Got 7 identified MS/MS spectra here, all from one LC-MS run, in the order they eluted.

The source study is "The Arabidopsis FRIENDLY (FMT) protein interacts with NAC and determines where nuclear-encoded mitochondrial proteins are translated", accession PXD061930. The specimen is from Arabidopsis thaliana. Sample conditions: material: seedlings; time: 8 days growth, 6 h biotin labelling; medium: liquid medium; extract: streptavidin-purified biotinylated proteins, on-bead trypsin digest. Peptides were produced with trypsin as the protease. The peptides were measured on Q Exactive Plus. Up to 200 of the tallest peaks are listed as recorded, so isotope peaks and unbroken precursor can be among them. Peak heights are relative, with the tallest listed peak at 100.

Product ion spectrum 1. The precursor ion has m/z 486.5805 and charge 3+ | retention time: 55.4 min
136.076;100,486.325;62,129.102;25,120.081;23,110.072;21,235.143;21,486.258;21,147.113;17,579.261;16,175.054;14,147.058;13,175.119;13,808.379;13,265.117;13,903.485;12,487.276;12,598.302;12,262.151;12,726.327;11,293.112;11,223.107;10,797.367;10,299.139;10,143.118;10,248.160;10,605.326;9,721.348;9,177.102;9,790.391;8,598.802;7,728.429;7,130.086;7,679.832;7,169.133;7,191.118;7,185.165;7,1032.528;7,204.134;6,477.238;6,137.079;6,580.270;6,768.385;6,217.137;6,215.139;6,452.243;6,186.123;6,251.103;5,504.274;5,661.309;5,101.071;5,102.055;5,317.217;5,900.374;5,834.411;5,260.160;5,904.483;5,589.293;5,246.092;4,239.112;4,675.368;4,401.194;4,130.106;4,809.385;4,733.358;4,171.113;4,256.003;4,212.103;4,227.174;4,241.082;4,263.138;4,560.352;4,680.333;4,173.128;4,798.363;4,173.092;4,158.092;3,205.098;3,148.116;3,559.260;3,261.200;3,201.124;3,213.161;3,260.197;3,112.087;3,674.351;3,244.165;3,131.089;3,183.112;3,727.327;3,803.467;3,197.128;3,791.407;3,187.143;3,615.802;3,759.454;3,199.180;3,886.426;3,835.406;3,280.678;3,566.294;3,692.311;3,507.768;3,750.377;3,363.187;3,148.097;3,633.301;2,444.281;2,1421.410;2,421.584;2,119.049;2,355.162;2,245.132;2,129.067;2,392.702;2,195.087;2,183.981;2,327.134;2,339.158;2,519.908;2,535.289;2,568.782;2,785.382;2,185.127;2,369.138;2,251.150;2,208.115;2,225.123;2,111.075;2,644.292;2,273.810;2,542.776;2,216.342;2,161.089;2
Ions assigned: 147.113 y1 +K, 560.352 y4 +ERK, 280.678 y4++, 675.368 y5 +D, 790.391 y6 +D, 903.485 y7 +L, 452.243 y7++, 1032.528 y8 +E, 598.302 y9++ +Y, 679.832 y10++ +Y, 263.138 b2 +VY, 129.102 y1-H2O, 130.086 y1-NH3, 507.768 y8-H2O++, 589.293 y9-H2O++, 245.132 b2-H2O, 235.143 a2, 102.055 E immonium, 112.087 R-NH3 immonium, 136.076 Y immonium, 130.106 y1-H2O M+1, 137.079 Y immonium M+1, 148.116 y1 M+1, 598.802 y9++ M+1, 680.333 y10++ M+1, 904.483 y7 M+1
Putative peptide: VYYELDDERKK (secure, 99%)
PTMs: none; Error: -0.1 ppm; Observed mass: 1456.720 Da

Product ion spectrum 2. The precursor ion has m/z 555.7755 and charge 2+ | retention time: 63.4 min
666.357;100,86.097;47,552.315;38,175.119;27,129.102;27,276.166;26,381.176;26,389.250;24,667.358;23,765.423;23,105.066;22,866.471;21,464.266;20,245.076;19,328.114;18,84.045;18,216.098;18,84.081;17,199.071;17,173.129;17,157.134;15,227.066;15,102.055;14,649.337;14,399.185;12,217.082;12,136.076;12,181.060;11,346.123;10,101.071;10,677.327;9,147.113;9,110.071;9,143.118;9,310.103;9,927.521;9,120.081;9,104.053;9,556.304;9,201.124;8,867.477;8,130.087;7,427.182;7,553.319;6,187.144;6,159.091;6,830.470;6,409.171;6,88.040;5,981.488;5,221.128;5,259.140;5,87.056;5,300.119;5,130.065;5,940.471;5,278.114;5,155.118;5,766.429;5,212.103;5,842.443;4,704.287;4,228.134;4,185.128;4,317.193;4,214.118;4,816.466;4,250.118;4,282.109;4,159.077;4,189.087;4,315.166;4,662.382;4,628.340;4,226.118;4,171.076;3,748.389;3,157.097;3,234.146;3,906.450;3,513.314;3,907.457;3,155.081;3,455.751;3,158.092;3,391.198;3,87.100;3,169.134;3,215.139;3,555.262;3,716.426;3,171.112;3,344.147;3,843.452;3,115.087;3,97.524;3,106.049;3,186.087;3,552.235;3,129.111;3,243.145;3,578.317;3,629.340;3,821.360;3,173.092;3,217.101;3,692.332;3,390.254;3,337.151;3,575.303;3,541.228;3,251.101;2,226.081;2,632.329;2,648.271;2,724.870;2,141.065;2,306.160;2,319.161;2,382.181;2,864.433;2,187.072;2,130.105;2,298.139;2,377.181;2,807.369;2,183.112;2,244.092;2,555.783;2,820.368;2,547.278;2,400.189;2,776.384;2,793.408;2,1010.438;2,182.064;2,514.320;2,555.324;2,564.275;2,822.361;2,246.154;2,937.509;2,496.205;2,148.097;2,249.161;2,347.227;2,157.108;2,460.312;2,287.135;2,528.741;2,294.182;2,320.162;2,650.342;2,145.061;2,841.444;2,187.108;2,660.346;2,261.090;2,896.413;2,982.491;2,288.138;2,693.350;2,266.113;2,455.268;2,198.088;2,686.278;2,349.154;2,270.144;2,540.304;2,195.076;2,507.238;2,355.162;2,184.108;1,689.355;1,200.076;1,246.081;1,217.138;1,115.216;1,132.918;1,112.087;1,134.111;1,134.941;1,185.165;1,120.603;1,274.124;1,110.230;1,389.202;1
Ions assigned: 175.119 y1 +R, 276.166 y2 +T, 389.250 y3 +I, 552.315 y4 +Y, 666.357 y5 +N, 765.423 y6 +V, 866.471 y7 +T, 981.488 y8 +D, 245.076 b2 +ED, 346.123 b3 +T, 157.108 y1-H2O, 158.092 y1-NH3, 259.140 y2-NH3, 649.337 y5-NH3, 748.389 y6-NH3, 227.066 b2-H2O, 328.114 b3-H2O, 427.182 b4-H2O, 541.228 b5-H2O, 704.287 b6-H2O, 102.055 a1, 217.082 a2, 173.129 internal-TV-CO, 183.112 internal-TV-H2O, 187.144 internal-IT-CO, 201.124 internal-TV, 214.118 internal-VN, 215.139 internal-IT, 250.118 internal-NY-CO, 278.114 internal-NY, 315.166 internal-TVN, 377.181 internal-VNY, 391.198 internal-NYI, 84.045 E-H2O immonium, 86.097 L/I immonium, 87.056 N immonium, 88.040 D immonium, 112.087 R-NH3 immonium, 136.076 Y immonium, 87.100 L/I immonium M+1, 246.081 b2 M+1, 390.254 y3 M+1, 553.319 y4 M+1, 650.342 y5-NH3 M+1, 667.358 y5 M+1, 766.429 y6 M+1, 867.477 y7 M+1, 982.491 y8 M+1
Putative peptide: EDTVNYITR (secure, 99%)
PTMs: none; Error: +1.0 ppm; Observed mass: 1109.536 Da

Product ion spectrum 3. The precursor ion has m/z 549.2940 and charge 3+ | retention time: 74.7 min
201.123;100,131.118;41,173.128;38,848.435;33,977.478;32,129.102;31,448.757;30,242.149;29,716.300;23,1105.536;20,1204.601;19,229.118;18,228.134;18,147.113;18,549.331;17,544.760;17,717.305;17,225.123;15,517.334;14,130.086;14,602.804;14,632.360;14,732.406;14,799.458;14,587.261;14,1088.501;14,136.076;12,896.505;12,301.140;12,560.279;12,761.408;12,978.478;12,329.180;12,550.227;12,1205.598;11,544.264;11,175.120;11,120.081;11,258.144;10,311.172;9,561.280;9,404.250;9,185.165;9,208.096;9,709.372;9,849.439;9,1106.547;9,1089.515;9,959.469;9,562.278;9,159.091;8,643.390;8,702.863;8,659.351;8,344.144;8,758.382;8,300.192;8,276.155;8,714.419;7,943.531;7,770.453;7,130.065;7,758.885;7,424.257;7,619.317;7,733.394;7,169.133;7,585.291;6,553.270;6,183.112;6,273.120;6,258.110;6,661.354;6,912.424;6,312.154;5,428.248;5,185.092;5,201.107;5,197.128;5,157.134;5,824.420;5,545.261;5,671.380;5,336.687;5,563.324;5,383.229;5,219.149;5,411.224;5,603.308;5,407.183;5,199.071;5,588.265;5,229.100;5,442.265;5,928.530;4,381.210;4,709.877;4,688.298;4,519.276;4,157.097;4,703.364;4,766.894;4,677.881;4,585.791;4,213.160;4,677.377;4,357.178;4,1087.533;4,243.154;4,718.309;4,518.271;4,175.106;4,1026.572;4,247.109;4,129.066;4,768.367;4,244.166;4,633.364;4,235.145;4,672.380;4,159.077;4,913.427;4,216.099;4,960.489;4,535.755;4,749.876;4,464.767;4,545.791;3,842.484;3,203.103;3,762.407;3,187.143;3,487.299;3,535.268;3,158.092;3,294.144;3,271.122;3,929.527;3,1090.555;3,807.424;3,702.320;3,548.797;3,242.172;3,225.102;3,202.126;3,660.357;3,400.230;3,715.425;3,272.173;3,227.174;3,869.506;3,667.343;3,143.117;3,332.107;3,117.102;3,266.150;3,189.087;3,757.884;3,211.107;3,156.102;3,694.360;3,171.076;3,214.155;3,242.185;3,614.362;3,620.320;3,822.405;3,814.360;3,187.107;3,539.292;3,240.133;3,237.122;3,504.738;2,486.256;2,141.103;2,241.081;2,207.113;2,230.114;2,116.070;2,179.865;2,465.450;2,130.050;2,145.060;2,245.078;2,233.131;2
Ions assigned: 147.113 y1 +K, 276.155 y2 +E, 404.250 y3 +K, 517.334 y4 +L, 632.360 y5 +D, 761.408 y6 +E, 848.435 y7 +S, 977.478 y8 +E, 1105.536 y9 +Q, 553.270 y9++, 1204.601 y10 +V, 602.804 y10++, 659.351 y11++ +I, 702.863 y12++ +S, 766.894 y13++ +Q, 242.149 b2 +LQ, 329.180 b3 +S, 442.265 b4 +I, 129.102 y1-H2O, 130.086 y1-NH3, 258.144 y2-H2O, 959.469 y8-H2O, 1087.533 y9-H2O, 1088.501 y9-NH3, 544.264 y9-H2O++, 544.760 y9-NH3++, 757.884 y13-H2O++, 758.382 y13-NH3++, 225.123 b2-NH3, 311.172 b3-H2O, 312.154 b3-NH3, 424.257 b4-H2O, 214.155 a2, 300.192 internal-SIV, 332.107 internal-SED, 357.178 internal-VQE, 428.248 internal-QSIV, 486.256 internal-EDLK, 243.154 b2 M+1, 545.261 y9-NH3++ M+1, 603.308 y10++ M+1, 633.364 y5 M+1, 703.364 y12++ M+1, 758.885 y13-NH3++ M+1, 762.407 y6 M+1, 849.439 y7 M+1, 978.478 y8 M+1, 1106.547 y9 M+1, 1205.598 y10 M+1
Putative peptide: LQSIVQESEDLKEK (secure, 99%)
PTMs: none; Error: +1.9 ppm; Observed mass: 1644.860 Da
Probable co-eluting peptide: DIDLVM[Oxidation]TQAGVSRPK/3 at m/z 549.29, with 229.118 b2, 244.166 y2, 344.144 b3, 487.299 y4, 643.390 y6, 842.484 y8, 943.531 y9

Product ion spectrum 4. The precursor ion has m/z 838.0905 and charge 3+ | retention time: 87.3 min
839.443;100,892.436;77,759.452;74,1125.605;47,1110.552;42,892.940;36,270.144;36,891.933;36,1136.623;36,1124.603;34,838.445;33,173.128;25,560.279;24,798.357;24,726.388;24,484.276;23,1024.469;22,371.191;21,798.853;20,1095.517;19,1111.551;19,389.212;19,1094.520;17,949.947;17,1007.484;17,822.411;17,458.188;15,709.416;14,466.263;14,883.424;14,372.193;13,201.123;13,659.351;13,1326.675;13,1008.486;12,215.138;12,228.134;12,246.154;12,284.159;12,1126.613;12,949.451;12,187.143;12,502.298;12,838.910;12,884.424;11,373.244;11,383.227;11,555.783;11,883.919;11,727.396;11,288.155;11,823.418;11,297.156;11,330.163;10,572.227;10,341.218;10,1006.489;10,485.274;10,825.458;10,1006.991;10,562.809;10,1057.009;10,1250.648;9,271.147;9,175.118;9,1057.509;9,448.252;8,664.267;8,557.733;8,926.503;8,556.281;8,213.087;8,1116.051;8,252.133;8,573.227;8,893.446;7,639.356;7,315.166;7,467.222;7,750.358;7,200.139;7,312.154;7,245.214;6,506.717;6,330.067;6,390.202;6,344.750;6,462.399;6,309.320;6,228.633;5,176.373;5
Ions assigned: 389.212 y3 +NQK, 502.298 y4 +L, 639.356 y5 +H, 726.388 y6 +S, 825.458 y7 +V, 926.503 y8 +T, 1124.603 y10 +PT, 562.809 y10++, 891.933 y17++, 949.451 y18++ +D, 201.123 b2 +IS, 288.155 b3 +S, 883.424 y17-NH3++, 270.144 b3-H2O, 383.227 b4-H2O, 484.276 b5-H2O, 173.128 a2, 312.154 internal-TID-H2O, 330.163 internal-TID, 458.188 internal-PSGTD, 271.147 b3-H2O M+1, 727.396 y6 M+1, 883.919 y17-NH3++ M+1, 884.424 y17-NH3++ M+2, 949.947 y18++ M+1, 1125.605 y10 M+1, 1126.613 y10 M+2
Putative peptide: ISSLTIDPSGTDSNPTTVSHLNQK (probable, 90%)
PTMs: none; Error: +1.7 ppm; Observed mass: 2511.250 Da

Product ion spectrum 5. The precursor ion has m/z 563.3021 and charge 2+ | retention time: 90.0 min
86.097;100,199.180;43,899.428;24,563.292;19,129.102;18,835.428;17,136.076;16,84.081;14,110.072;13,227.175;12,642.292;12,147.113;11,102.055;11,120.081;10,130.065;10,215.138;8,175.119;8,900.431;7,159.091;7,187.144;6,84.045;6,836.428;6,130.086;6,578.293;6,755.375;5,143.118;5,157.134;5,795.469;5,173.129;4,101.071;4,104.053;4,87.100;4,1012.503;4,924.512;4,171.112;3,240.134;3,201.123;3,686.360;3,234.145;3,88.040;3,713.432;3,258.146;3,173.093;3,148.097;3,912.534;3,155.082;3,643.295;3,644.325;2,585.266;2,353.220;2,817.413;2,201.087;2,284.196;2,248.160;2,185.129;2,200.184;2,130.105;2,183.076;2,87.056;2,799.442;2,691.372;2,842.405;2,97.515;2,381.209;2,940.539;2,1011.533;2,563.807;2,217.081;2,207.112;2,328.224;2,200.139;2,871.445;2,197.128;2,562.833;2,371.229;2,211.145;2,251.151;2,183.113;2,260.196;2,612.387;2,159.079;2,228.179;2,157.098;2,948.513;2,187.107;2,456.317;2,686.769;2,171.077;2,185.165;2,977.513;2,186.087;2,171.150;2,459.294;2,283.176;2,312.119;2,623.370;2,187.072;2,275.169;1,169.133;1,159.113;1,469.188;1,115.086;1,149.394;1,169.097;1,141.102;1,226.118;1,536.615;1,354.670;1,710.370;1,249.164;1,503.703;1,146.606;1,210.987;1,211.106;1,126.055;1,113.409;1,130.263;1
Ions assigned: 147.113 y1 +K, 234.145 y2 +S, 381.209 y3 +F, 585.266 y5 +GM[Oxidation], 642.292 y6 +G, 755.375 y7 +L, 842.405 y8 +S, 899.428 y9 +G, 1012.503 y10 +L, 227.175 b2 +LL, 284.196 b3 +G, 371.229 b4 +S, 129.102 y1-H2O, 130.086 y1-NH3, 578.293 y6-CH4SO, 691.372 y7-CH4SO, 835.428 y9-CH4SO, 948.513 y10-CH4SO, 353.220 b4-H2O, 199.180 a2, 143.118 internal-LG-CO, 171.112 internal-LG, 173.129 internal-SL-CO, 183.113 internal-SL-H2O, 201.123 internal-SL, 240.134 internal-LGS-H2O, 258.146 internal-LGS, 84.081 K-NH3 immonium, 86.097 L/I immonium, 104.053 M immonium, 120.081 F immonium, 87.100 L/I immonium M+1, 130.105 y1-H2O M+1, 200.184 a2 M+1, 228.179 b2 M+1, 643.295 y6 M+1, 836.428 y9-CH4SO M+1, 900.431 y9 M+1
Putative peptide: LLGSLGGM[Oxidation]FSK (secure, 99%)
PTMs: oxidation on M8; Error: -0.3 ppm; Observed mass: 1124.590 Da

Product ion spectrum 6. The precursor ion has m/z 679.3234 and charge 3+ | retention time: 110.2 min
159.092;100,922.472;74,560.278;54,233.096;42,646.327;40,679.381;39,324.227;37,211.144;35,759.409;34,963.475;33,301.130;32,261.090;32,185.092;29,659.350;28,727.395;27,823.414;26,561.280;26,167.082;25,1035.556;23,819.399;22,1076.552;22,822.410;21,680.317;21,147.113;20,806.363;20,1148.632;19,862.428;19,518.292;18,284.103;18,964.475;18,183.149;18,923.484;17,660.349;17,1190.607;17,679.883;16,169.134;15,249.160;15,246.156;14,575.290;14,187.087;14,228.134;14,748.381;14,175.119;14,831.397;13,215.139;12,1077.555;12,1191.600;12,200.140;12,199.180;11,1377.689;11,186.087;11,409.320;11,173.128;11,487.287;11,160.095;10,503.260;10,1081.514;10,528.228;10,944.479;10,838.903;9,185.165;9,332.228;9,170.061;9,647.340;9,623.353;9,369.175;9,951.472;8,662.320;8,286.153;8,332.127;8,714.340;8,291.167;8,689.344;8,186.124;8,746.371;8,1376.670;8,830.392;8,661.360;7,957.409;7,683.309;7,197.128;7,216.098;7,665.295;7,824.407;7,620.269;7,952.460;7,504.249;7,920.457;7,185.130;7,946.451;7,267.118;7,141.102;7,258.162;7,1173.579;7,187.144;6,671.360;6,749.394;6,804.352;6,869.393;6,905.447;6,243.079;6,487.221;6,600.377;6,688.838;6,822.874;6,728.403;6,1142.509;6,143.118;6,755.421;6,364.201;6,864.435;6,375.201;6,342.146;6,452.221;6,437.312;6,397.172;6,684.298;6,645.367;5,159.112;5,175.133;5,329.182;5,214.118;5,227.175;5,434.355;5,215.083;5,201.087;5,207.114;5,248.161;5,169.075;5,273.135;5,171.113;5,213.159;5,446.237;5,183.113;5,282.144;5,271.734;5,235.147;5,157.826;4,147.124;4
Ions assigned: 147.113 y1 +K, 332.228 y3 +GK, 518.292 y5 +GE, 647.340 y6 +E, 748.381 y7 +T, 862.428 y8 +N, 963.475 y9 +T, 1076.552 y10 +L, 1190.607 y11 +N, 1376.670 y12 +W, 688.838 y12++, 838.903 y14++ +WN, 261.090 b2 +EM, 946.451 y9-NH3, 1173.579 y11-NH3, 830.392 y14-NH3++, 243.079 b2-H2O, 342.146 b3-H2O, 528.228 b4-H2O, 233.096 a2, 329.182 internal-NLT, 159.092 W immonium, 160.095 W immonium M+1, 689.344 y12++ M+1, 964.475 y9 M+1, 1077.555 y10 M+1, 1191.600 y11 M+1
Putative peptide: EMVWNWNLTNTEGEGKK (secure, 99%)
PTMs: none; Error: +0.7 ppm; Observed mass: 2034.948 Da
Probable co-eluting peptide: LPLIYLAANSGAR/2 at m/z 679.89, with 175.119 y1, 211.144 b2, 246.156 y2, 324.227 b3, 437.312 b4, 504.249 y5, 575.290 y6, 600.377 b5, 646.327 y7, 759.409 y8, 922.472 y9, 1035.556 y10

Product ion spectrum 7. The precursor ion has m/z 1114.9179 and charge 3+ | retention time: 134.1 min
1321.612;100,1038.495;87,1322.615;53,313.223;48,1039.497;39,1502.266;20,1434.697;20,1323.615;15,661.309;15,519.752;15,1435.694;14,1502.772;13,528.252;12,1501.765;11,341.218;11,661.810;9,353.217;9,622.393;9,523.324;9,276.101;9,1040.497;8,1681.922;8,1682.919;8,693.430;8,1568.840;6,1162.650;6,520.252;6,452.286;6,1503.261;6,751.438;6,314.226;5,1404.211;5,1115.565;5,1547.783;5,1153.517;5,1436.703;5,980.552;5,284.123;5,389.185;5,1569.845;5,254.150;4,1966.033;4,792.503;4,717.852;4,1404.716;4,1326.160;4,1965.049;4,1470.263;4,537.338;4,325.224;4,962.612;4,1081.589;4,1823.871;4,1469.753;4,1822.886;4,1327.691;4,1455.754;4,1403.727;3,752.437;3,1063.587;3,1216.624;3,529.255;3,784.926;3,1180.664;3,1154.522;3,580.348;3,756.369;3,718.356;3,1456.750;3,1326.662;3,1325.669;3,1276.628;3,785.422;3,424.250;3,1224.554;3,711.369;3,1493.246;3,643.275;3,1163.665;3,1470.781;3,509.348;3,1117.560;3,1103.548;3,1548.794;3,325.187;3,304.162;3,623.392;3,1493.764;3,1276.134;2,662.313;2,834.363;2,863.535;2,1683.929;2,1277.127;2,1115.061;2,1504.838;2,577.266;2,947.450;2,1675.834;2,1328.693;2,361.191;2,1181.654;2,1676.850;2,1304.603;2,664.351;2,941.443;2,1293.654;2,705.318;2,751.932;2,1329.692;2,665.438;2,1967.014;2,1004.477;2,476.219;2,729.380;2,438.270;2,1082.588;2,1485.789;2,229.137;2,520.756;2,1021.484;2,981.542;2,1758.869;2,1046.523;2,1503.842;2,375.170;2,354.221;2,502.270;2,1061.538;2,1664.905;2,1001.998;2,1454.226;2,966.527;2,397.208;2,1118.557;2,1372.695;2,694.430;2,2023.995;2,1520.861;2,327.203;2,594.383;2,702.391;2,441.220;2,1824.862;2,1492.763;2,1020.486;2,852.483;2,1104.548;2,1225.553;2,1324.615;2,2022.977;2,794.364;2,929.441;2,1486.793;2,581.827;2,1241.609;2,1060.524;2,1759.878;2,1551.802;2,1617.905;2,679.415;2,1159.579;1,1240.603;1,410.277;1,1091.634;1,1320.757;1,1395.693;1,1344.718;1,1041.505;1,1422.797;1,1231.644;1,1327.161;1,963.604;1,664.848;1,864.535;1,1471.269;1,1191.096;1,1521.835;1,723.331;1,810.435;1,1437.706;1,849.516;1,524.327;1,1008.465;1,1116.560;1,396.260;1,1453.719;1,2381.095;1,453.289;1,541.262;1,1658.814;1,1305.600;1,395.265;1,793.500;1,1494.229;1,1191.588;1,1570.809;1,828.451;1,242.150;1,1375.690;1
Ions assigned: 304.162 y2 +ER, 441.220 y3 +H, 528.252 y4 +S, 643.275 y5 +D, 756.369 y6 +L, 941.443 y8 +GQ, 1038.495 y9 +P, 519.752 y9++, 1153.517 y10 +D, 577.266 y10++, 1224.554 y11 +A, 1321.612 y12 +P, 661.309 y12++, 1434.697 y13 +I, 717.852 y13++, 1547.783 y14 +I, 1675.834 y15 +Q, 1822.886 y16 +M[Oxidation], 2022.977 y18 +TV, 1240.603 y22++, 1276.134 y23++ +A, 1325.669 y24++ +V, 1403.727 y26++ +GV, 1501.765 y28++ +PV, 341.218 b4, 438.270 b5 +P, 537.338 b6 +V, 693.430 b8 +GV, 792.503 b9 +V, 863.535 b10 +A, 962.612 b11 +V, 1091.634 b12 +E, 1320.757 b14 +TQ, 1520.861 b16 +TV, 1020.486 y9-H2O, 1021.484 y9-NH3, 1304.603 y12-NH3, 1658.814 y15-NH3, 1758.869 y16-CH4SO, 1117.560 y20-H2O++, 1293.654 y24-CH4SO++, 1492.763 y28-H2O++, 1493.246 y28-NH3++, 1503.842 b16-NH3, 313.223 a4, 410.277 a5, 509.348 a6, 665.438 a8, 242.150 internal-QI, 254.150 internal-PVG, 276.101 internal-M[Oxidation]Q, 284.123 internal-PAD, 325.187 internal-GGIP, 327.203 internal-GVVA, 353.217 internal-PVGV, 375.170 internal-VM[Oxidation]Q, 389.185 internal-M[Oxidation]QI, 395.265 internal-IIPA, 397.208 internal-IPAD, 452.286 internal-QIIP, 476.219 internal-QTVM[Oxidation], 502.270 internal-M[Oxidation]QII, 523.324 internal-PVGVVA, 314.226 a4 M+1, 354.221 internal-PVGV M+1, 453.289 internal-QIIP M+1, 520.252 y9++ M+1, 520.756 y9++ M+2, 524.327 internal-PVGVVA M+1, 529.255 y4 M+1, 661.810 y12++ M+1, 662.313 y12++ M+2, 694.430 b8 M+1, 718.356 y13++ M+1, 793.500 b9 M+1, 864.535 b10 M+1, 1039.497 y9 M+1, 1040.497 y9 M+2, 1041.505 y9 M+3, 1154.522 y10 M+1, 1225.553 y11 M+1, 1276.628 y23++ M+1, 1277.127 y23++ M+2, 1305.600 y12-NH3 M+1, 1322.615 y12 M+1, 1323.615 y12 M+2, 1324.615 y12 M+3, 1326.160 y24++ M+1, 1326.662 y24++ M+2, 1327.161 y24++ M+3, 1435.694 y13 M+1, 1436.703 y13 M+2, 1437.706 y13 M+3, 1502.266 y28++ M+1, 1502.772 y28++ M+2, 1503.261 y28++ M+3, 1504.838 b16-NH3 M+1, 1548.794 y14 M+1, 1676.850 y15 M+1, 1759.878 y16-CH4SO M+1, 2023.995 y18 M+1
Putative peptide: LGGIPVGVVAVETQTVM[Oxidation]QIIPADPGQLDSHER (secure, 99%)
PTMs: oxidation on M17; Error: +0.9 ppm; Observed mass: 3341.732 Da